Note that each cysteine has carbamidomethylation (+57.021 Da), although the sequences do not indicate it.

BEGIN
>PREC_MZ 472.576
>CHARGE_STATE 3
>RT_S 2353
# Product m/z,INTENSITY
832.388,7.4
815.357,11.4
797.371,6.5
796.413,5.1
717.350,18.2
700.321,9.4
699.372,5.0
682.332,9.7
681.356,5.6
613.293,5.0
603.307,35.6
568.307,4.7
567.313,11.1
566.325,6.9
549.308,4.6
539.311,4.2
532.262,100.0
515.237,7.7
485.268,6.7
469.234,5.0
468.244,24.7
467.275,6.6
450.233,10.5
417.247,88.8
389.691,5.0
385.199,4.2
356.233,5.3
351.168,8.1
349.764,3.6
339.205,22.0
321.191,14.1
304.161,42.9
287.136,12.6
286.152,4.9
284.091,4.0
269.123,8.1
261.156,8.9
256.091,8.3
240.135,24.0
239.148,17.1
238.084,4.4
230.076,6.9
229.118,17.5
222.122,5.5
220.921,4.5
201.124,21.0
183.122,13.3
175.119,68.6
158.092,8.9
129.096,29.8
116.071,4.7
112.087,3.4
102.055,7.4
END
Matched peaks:
175.119,y1+
304.161,y2+
417.247,y3+
603.307,y5+
717.350,y6+
832.388,y7+
356.233,b3+
485.268,b4+
699.372,b6+
158.092,y1-NH3+
286.152,y2-H2O+
287.136,y2-NH3+
515.237,y4-NH3+
700.321,y6-NH3+
815.357,y7-NH3+
239.148,b2-H2O+
240.135,b2-NH3+
339.205,b3-NH3+
468.244,b4-NH3+
566.325,b5-H2O+
567.313,b5-NH3+
681.356,b6-H2O+
682.332,b6-NH3+
201.124,internal VE-CO
229.118,internal VE
230.076,internal DN
102.055,imm(E)
112.087,imm(R-NH3)
Best match: QKVEVDNADIER, 0.99
PTMs: none
Monoisotopic mass: 1414.7052 Da
Backbone bonds with an ion: 8 of 11
From protein: Translation initiation factor IF-2 (infB, Q97S57)
Protein positions: 434-445
Neutral mass: 1414.706 Da
Order not shown by the fragments: Q1-V3, A8-D9

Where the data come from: Sampled organism(s): Streptococcus pneumoniae TIGR4. Conditions of this sample: strain: TIGR4; material: purified 70S ribosome; extract: in-gel trypsin digest, three gel slices. The proteins underwent trypsin digestion. For these measurements the instrument was Q Exactive HF.